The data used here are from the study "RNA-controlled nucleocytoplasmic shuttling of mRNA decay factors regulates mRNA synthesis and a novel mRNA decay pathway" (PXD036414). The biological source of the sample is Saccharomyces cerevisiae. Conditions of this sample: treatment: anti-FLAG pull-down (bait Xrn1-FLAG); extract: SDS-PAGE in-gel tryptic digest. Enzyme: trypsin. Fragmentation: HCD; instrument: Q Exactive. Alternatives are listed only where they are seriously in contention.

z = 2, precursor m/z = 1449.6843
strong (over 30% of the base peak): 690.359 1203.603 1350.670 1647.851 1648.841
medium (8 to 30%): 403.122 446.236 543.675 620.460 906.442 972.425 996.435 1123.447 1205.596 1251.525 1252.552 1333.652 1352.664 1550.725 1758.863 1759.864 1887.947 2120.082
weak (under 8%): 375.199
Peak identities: y3 (375.199); y4 (446.236); y6 (690.359); y8 (906.442); y11 (1203.603); y12 (1350.670); y15 (1647.851); b11 (1251.525); y12-17 (1333.652); y16-17 (1758.863); y15 M+1 (1648.841); y16-17 M+1 (1759.864)
Assignment: DQQSSFSSQQQPSIFPSLSEPFANNK [90%]
Modified residues: none
Chemical formula: C126H188N34O45
Cleavages seen: 7 of 25
From protein: m7GpppN-mRNA hydrolase (DCP2, P53550)
Taxon: Saccharomyces cerevisiae
Precursor neutral mass: 2897.354 Da
Order not fixed by the main ion series: D1-Q11, P12-I14, P16-L18, S19-E20, P21-F22, N24-K26